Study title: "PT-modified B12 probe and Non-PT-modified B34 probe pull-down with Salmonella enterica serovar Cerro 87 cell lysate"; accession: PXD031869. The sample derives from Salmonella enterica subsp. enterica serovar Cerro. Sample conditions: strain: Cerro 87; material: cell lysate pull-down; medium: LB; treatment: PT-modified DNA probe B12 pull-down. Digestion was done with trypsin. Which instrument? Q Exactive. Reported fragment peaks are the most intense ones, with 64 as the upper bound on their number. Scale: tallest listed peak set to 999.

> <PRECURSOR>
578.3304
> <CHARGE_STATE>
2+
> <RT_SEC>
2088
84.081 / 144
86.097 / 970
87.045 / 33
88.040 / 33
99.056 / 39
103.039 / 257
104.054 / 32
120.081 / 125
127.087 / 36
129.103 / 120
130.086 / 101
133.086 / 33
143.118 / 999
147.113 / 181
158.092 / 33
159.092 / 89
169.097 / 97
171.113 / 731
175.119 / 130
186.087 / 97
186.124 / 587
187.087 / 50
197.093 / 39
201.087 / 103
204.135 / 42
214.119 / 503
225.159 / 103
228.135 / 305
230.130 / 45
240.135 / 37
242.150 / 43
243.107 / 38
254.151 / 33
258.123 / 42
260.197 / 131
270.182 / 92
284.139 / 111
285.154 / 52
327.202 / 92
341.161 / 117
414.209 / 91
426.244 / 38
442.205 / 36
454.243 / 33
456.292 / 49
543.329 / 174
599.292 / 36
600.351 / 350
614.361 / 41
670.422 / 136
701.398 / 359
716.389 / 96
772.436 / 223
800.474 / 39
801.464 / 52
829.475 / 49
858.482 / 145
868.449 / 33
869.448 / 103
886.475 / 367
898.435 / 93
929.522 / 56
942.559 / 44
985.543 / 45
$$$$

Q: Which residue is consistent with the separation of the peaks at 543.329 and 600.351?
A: Delta = 57.022; match: glycine (G) (residue mass 57.021).

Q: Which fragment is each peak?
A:
m/z 147.113: y1 +K
m/z 260.197: y2 +I
m/z 543.329: y4 +PW
m/z 600.351: y5 +G
m/z 701.398: y6 +T
m/z 772.436: y7 +A
m/z 886.475: y8 +N
m/z 985.543: y9 +V
m/z 171.113: b2 +GL
m/z 270.182: b3 +V
m/z 129.103: y1-H2O
m/z 130.086: y1-NH3
m/z 869.448: y8-NH3
m/z 143.118: a2
m/z 158.092: NA-CO internal
m/z 186.087: NA internal
m/z 186.124: VN-CO internal
m/z 214.119: VN internal
m/z 284.139: PW internal
m/z 285.154: VNA internal
m/z 327.202: LVN internal
m/z 341.161: GPW internal
m/z 442.205: TGPW internal
m/z 454.243: GPWI internal
m/z 84.081: Imm-K-NH3
m/z 86.097: Imm-L/I
m/z 159.092: Imm-W

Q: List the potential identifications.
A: GLVNATGPWIK - confident, 99%

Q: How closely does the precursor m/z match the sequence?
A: Theory gives m/z 578.3297; the error is then +1.3 ppm.

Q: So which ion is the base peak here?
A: The peak at m/z 143.118 is a2: the first 2 residues (GL), charge 1+, minus CO.